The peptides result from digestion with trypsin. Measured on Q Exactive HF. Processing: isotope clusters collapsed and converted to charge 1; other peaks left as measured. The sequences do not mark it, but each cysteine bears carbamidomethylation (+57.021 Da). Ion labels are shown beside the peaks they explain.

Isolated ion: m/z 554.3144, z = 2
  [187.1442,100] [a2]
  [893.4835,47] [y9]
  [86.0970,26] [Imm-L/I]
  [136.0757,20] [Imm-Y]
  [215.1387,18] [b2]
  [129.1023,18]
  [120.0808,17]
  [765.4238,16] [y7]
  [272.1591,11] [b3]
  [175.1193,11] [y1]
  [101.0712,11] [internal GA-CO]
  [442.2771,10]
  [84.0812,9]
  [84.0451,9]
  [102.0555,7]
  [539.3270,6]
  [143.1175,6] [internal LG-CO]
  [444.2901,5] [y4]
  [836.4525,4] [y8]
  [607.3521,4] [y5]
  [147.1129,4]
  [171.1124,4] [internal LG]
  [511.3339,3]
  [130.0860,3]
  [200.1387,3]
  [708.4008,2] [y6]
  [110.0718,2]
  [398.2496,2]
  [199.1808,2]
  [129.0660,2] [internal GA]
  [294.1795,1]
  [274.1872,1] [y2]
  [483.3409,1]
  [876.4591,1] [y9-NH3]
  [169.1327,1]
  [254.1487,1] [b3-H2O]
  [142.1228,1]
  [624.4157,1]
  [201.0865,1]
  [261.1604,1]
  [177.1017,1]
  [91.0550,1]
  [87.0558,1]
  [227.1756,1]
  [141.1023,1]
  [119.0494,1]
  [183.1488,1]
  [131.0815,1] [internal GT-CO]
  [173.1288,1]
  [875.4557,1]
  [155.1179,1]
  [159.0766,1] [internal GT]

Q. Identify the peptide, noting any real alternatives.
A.
  TLGAGTYGIVR	very likely

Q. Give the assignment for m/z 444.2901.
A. The signal at m/z 444.2901 is annotated y4: the last 4 residues (GIVR), charge 1+.

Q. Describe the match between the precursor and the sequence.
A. Since the calculated m/z is 554.3115, the error works out to +5.3 ppm.

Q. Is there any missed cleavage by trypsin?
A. It has none.